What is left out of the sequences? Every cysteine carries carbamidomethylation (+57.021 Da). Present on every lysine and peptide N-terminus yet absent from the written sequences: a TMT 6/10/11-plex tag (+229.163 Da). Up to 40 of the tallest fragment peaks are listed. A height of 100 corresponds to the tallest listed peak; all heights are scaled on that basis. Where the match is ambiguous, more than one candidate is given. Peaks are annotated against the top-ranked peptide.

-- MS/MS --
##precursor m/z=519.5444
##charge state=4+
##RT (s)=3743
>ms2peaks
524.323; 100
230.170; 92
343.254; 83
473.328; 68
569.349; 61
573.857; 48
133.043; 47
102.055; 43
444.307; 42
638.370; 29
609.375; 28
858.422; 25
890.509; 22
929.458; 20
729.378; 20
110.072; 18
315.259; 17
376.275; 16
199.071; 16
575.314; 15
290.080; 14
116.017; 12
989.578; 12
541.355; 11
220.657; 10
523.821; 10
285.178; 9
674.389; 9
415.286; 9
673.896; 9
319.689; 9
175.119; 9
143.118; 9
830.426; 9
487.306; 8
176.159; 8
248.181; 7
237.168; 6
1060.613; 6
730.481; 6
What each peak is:
376.275,y1 +K
473.328,y2 +P
237.168,y2^2
444.307,y4^2 +GK
524.323,y5^2 +C
573.857,y6^2 +V
609.375,y7^2 +A
673.896,y8^2 +E
343.254,b1 +L
569.349,b3 +PE
729.378,b4 +C
858.422,b5 +E
929.458,b6 +A
315.259,a1
541.355,a3
830.426,a5
290.080,internal EC
415.286,internal GK
575.314,internal CGK
674.389,internal VCGK
102.055,immonium E
133.043,immonium C(cam)
230.170,intact tag
Peptide call: LPECEAVCGKPK (confidence 99%)
Elemental formula: C82[13C]12H158N19[15N]3O25S2; Share of listed intensity explained: 80%; Bonds covered: 9 of 11; Neutral mass: 2074.148 Da

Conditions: This sample is of Bos taurus origin. Sample details: material: serum. The digest was prepared with trypsin. The instrument in this experiment was Q Exactive.